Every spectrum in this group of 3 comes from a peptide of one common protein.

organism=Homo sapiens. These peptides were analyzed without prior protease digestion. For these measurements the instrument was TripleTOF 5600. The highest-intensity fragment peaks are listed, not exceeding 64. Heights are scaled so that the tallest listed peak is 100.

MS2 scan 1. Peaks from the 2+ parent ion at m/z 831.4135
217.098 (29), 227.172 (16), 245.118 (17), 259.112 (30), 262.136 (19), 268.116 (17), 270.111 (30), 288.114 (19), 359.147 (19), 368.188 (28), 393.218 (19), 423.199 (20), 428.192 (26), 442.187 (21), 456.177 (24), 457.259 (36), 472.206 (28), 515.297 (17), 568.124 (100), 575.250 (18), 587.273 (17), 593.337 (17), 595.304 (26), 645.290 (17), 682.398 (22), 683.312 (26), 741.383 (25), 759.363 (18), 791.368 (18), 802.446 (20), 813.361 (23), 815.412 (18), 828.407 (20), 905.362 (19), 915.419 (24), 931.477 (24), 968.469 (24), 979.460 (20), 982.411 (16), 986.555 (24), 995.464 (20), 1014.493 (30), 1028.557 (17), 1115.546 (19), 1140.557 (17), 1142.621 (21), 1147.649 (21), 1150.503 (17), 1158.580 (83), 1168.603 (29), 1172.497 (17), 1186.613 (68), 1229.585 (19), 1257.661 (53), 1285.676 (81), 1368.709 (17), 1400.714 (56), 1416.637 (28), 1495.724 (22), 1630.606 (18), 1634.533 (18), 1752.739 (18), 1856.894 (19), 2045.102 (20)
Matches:
* LNEDLRSWTAVDTAA: high, 99%
Fragment ions: {"y3": 262.136, "b4": 472.206, "b6": 741.383, "b7": 828.407, "b8": 1014.493, "b9": 1115.546, "b10": 1186.613, "b11": 1285.676, "b12": 1400.714, "y4-18": 359.147, "y13-18": 1416.637, "b10-18": 1168.603, "a10": 1158.580, "a11": 1257.661, "DTA-18 internal": 270.111, "DTA internal": 288.114}

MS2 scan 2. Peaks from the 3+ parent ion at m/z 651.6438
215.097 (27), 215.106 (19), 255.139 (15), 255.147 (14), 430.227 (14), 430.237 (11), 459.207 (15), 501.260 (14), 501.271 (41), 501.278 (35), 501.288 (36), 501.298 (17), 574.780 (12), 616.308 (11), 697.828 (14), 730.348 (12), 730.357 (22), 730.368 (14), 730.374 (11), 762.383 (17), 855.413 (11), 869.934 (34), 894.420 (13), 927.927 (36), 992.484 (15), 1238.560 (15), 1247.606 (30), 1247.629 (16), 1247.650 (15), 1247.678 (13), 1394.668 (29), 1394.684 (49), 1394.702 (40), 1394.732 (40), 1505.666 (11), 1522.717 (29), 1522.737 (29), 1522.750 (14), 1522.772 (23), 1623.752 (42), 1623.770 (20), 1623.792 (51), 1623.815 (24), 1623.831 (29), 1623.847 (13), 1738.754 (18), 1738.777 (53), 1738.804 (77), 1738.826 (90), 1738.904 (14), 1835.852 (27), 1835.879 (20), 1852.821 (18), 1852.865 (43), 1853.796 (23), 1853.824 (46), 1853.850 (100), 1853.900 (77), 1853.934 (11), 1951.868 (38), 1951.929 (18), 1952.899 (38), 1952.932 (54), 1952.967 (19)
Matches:
* VDDTQFVRFDNDAASPR: high, 99%
Fragment ions: {"y4": 430.237, "y5": 501.278, "y6": 616.308, "y7": 730.348, "y10(2+)": 574.780, "y11": 1247.606, "y12": 1394.684, "y12(2+)": 697.828, "y13": 1522.737, "y14": 1623.792, "y15": 1738.804, "y15(2+)": 869.934, "y16": 1853.850, "b2": 215.106, "y2-17": 255.147, "y16-18": 1835.852, "b13-18": 1505.666, "prec": 1952.899}

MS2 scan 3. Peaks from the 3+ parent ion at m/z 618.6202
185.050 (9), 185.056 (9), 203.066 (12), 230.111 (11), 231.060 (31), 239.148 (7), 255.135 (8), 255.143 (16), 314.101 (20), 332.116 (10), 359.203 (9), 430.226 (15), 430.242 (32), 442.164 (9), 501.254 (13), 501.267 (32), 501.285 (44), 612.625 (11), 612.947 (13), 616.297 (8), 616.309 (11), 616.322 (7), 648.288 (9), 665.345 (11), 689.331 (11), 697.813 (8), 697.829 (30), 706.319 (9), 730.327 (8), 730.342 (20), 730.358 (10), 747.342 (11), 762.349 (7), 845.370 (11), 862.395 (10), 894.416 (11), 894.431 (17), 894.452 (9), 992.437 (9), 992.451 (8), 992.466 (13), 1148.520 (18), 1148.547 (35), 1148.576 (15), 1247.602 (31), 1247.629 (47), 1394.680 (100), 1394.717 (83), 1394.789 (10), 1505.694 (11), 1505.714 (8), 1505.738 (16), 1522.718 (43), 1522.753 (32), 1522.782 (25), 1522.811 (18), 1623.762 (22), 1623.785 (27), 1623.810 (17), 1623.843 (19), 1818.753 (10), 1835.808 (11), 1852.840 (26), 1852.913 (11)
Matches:
* DDTQFVRFDNDAASPR: high, 99%
Fragment ions: {"y3": 359.203, "y4": 430.242, "y5": 501.285, "y6": 616.309, "y7": 730.342, "y8": 845.370, "y9": 992.437, "y10": 1148.547, "y11": 1247.602, "y12": 1394.680, "y12(2+)": 697.829, "y13": 1522.753, "y14": 1623.785, "b2": 231.060, "b3": 332.116, "b6": 706.319, "b7": 862.395, "y2-17": 255.143, "y12-17(2+)": 689.331, "y13-17": 1505.714, "b3-18": 314.101, "b4-18": 442.164, "b8-17": 992.451, "a2": 203.066, "prec-18(3+)": 612.625, "prec-17(3+)": 612.947, "TQ internal": 230.111}

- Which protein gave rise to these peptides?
  HLA class I histocompatibility antigen, alpha chain E (HLA-E, P13747).

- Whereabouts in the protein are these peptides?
  VDDTQFVRFDNDAASPR (49-65), DDTQFVRFDNDAASPR (50-65), LNEDLRSWTAVDTAA (147-161).

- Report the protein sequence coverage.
  Coverage 9% (32/358 residues).